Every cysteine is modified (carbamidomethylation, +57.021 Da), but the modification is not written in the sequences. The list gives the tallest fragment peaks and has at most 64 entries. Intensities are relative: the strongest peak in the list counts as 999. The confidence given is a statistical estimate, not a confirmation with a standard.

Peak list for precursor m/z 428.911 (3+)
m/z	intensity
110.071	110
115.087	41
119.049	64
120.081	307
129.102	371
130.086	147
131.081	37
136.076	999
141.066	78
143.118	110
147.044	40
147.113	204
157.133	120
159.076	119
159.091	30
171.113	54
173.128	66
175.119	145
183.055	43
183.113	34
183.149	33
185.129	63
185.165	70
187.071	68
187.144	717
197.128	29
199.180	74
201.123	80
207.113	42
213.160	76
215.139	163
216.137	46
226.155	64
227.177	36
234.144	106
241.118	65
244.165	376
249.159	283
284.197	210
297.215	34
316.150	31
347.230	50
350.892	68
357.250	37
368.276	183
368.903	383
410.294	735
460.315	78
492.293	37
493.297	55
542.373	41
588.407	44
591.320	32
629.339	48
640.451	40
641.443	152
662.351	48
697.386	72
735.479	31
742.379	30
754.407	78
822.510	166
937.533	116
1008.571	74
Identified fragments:
ion	m/z
Y immonium	136.076
y1-18	129.102
F immonium	120.081
a2	249.159
y1	147.113
y7	822.510
y1-17	130.086
y8	937.533
y2	234.144
y4	460.315
y9	1008.571
y3	347.230
y5	588.407
y6	735.479
Suggested sequence: YIADSFKLLSK
Assignment confidence: 0.99
Chemical formula: C61H97N13O17
Monoisotopic mass: 1283.7125 Da
Intensity explained: 35%
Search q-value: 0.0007
Protein match: Uncharacterized protein LOC118279006 (LOC118279006, A0A9R0F3W3)
Measured neutral mass: 1283.711 Da
Order not fixed by the main ion series: Y1-I2

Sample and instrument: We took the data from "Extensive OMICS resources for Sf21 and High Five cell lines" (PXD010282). The study's record names Spodoptera frugiperda and Trichoplusia ni. Experimental condition: strain: Sf21; material: cells; extract: tryptic peptides, high pH reversed-phase prefractionated; method: MaxQuant Andromeda peak list, HCD FTMS. enzyme=trypsin. Peaks come from MaxQuant's processed lists, in which most multiply charged fragments are given as 1+.